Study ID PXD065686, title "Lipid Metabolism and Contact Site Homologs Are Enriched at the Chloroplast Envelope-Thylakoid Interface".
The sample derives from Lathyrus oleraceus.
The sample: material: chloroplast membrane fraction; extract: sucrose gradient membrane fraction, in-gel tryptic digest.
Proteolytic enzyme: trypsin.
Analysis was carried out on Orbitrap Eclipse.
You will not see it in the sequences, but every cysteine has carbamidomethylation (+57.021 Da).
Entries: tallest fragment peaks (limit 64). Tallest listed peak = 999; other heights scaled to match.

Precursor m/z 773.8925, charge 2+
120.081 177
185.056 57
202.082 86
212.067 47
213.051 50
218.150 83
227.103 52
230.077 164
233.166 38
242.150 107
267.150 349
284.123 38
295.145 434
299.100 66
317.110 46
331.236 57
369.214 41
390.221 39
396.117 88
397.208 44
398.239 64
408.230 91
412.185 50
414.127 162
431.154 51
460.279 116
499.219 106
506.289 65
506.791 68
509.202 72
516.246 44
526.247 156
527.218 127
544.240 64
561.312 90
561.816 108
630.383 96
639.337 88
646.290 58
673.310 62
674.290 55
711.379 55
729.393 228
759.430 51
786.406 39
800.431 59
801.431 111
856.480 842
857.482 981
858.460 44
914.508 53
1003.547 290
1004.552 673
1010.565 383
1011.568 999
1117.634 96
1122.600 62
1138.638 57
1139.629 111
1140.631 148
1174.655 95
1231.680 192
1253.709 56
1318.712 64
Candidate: DNSGGLFPEGIEIAK [99%]
Theoretical neutral mass: 1545.7675 Da | Explained intensity: 29% | Bond coverage: 10 of 14 | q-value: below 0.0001 | Neutral mass: 1545.770 Da | Residues the ladder does not order: D1-N2, G10-I11, A14-K15
Peaks accounted for: 218.150 is y2+; 331.236 is y3+; 460.279 is y4+; 630.383 is y6+; 759.430 is y7+; 856.480 is y8+; 1003.547 is y9+; 230.077 is b2+; 317.110 is b3+; 431.154 is b5+; 544.240 is b6+; 212.067 is b2-H2O+; 213.051 is b2-NH3+; 299.100 is b3-H2O+; 414.127 is b5-NH3+; 527.218 is b6-NH3+; 202.082 is a2+; 516.246 is a6+; 284.123 is int. PEG; 397.208 is int. PEGI; 639.337 is int. PEGIEI; 120.081 is imm F